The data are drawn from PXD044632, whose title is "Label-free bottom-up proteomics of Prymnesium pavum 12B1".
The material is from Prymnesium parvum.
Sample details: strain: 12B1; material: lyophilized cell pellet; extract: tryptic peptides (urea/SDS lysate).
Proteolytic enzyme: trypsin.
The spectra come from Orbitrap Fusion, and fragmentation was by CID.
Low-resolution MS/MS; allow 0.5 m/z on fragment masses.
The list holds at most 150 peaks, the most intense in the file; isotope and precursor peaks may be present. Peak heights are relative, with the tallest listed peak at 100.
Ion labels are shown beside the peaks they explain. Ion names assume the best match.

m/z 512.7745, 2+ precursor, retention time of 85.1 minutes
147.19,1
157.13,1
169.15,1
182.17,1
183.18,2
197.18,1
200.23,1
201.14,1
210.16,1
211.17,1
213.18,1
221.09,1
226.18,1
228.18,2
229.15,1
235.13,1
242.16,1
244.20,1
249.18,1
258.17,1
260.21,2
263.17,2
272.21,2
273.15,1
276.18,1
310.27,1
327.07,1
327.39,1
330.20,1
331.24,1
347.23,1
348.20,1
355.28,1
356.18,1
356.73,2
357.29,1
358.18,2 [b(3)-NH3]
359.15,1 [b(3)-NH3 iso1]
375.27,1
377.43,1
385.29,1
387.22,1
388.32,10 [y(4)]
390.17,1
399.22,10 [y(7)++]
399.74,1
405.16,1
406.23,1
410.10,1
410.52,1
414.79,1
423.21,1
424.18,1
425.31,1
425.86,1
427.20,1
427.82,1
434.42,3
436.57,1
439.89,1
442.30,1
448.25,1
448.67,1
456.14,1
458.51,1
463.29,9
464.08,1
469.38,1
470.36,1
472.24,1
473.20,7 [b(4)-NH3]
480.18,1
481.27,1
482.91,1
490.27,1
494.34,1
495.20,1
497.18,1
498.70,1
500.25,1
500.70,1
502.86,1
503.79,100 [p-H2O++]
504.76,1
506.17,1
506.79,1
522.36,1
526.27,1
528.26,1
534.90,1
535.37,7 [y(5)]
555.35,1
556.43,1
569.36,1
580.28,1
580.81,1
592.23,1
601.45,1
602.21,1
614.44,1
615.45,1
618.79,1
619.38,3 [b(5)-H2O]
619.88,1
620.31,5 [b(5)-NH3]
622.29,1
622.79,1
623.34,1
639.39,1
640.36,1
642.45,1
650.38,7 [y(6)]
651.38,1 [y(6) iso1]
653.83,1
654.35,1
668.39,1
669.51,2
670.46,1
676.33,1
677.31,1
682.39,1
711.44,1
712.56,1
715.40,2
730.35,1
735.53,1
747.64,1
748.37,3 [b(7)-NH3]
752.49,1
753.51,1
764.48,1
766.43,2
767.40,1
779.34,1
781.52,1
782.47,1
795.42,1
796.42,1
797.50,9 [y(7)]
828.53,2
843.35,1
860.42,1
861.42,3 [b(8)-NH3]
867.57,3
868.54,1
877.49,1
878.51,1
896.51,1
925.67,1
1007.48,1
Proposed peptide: QVFDFGAIK (confidence 0.99)
Chemical formula: C49H73N11O13
Monoisotopic mass: 1023.5389 Da
Error: -4.4 ppm
Cleavages seen: 4 of 8
Protein: phosphoglucomutase (alpha-D-glucose-1,6-bisphosphate-dependent) (AB1Y20_004914, A0AB34J0L0)
Precursor neutral mass: 1023.534 Da
Order not shown by the fragments: Q1-V2, G6-K9